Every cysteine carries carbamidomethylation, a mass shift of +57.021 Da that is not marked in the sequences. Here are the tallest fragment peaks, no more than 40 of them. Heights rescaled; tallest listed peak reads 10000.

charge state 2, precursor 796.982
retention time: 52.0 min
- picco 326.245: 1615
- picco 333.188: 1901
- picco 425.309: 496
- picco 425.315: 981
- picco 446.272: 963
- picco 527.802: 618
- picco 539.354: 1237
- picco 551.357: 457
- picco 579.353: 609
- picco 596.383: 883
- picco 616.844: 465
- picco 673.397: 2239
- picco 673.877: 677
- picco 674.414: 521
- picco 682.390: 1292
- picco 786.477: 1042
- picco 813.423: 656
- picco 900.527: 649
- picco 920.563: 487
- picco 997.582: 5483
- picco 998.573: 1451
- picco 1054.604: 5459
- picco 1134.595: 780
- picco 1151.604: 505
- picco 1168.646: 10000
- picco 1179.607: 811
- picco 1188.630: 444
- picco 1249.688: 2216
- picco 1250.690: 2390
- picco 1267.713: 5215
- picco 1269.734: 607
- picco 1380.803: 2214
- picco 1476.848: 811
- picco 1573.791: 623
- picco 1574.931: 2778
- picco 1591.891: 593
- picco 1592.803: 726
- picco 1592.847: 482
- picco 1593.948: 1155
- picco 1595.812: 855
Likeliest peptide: VLIVNGPNLNLLGTR
Match confidence: 0.99
Mods: none
Chemical formula: C71H125N21O20
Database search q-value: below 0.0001
Source protein: 3-dehydroquinate dehydratase (aroQ, A0A3M7LG33)
Position in protein: 3-17
Order taken from the database: V1-L2, N10-L11, G13-R15
Peak annotations:
- picco 326.245: 1615 "b3"
- picco 333.188: 1901 "y3"
- picco 425.309: 496 "unassigned"
- picco 425.315: 981 "b4"
- picco 446.272: 963 "y4"
- picco 527.802: 618 "y10²⁺"
- picco 539.354: 1237 "b5"
- picco 551.357: 457 "unassigned"
- picco 579.353: 609 "b6-NH3"
- picco 596.383: 883 "b6"
- picco 616.844: 465 "unassigned"
- picco 673.397: 2239 "y6"
- picco 673.877: 677 "unassigned"
- picco 674.414: 521 "unassigned"
- picco 682.390: 1292 "y13-NH3²⁺"
- picco 786.477: 1042 "y7"
- picco 813.423: 656 "unassigned"
- picco 900.527: 649 "y8"
- picco 920.563: 487 "b9"
- picco 997.582: 5483 "y9"
- picco 998.573: 1451 "unassigned"
- picco 1054.604: 5459 "y10"
- picco 1134.595: 780 "unassigned"
- picco 1151.604: 505 "y11-NH3"
- picco 1168.646: 10000 "y11"
- picco 1179.607: 811 "unassigned"
- picco 1188.630: 444 "unassigned"
- picco 1249.688: 2216 "y12-H2O"
- picco 1250.690: 2390 "y12-NH3"
- picco 1267.713: 5215 "y12"
- picco 1269.734: 607 "unassigned"
- picco 1380.803: 2214 "y13"
- picco 1476.848: 811 "y14-NH3"
- picco 1573.791: 623 "unassigned"
- picco 1574.931: 2778 "unassigned"
- picco 1591.891: 593 "unassigned"
- picco 1592.803: 726 "unassigned"
- picco 1592.847: 482 "unassigned"
- picco 1593.948: 1155 "unassigned"
- picco 1595.812: 855 "unassigned"

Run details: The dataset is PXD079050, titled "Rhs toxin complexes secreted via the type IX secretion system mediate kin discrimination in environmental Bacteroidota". The sample comes from Chryseobacterium nematophagum. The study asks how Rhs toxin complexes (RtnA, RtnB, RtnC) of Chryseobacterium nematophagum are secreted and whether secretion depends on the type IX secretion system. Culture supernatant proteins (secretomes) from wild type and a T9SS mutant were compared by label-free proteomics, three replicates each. Conditions of this sample: material: culture supernatant (secreted proteins); time: overnight culture; extract: TCA precipitation. For digestion, trypsin was used. Instrument used: timsTOF HT.